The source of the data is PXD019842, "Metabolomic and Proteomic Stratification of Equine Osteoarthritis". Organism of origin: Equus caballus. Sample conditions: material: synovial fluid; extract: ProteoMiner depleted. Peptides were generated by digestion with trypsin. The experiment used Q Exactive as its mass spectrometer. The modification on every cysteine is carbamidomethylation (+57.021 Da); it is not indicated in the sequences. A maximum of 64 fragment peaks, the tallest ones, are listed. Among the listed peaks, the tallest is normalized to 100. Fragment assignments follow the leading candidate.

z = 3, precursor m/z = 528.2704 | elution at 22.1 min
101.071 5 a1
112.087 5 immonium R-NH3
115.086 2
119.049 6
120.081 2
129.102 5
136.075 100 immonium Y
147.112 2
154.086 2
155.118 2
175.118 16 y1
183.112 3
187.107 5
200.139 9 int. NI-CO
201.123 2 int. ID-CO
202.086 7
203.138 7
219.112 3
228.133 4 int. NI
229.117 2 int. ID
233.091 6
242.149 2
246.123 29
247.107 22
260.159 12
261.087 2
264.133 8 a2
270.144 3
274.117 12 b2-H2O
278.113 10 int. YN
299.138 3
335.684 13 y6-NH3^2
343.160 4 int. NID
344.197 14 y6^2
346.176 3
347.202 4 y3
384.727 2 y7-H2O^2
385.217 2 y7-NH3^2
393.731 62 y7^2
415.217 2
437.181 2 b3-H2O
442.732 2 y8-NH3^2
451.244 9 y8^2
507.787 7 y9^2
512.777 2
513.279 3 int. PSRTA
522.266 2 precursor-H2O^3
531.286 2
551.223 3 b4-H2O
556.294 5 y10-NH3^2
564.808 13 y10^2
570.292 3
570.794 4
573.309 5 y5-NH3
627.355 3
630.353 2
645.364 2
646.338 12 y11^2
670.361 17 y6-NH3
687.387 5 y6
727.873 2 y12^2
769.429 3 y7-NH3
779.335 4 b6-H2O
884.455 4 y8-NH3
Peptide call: QYYNIDVPSRTAR
ID confidence: confident
Precursor error: -0.4 ppm; Explained intensity: 71%; Bonds covered: 9 of 12; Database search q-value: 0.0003; Observed mass: 1581.789 Da; Specificity: one end was not made by the enzyme; Order not shown by the fragments: P8-R10, T11-A12